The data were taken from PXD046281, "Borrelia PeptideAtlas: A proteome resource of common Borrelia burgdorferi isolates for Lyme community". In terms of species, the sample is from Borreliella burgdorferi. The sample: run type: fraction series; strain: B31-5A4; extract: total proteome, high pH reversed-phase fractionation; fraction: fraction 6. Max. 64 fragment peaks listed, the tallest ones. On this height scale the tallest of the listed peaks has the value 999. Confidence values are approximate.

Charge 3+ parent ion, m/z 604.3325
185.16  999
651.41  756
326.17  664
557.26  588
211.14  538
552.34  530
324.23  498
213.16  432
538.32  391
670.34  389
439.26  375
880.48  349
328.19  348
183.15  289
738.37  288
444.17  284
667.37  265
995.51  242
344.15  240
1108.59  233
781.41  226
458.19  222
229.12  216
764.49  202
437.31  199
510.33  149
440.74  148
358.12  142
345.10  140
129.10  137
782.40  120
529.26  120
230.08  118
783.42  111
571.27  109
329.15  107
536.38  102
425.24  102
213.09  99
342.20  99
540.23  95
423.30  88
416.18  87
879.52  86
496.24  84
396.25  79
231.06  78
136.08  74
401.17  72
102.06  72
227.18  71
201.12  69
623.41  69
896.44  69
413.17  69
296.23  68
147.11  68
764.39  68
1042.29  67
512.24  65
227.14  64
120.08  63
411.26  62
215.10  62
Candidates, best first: no peptide assigned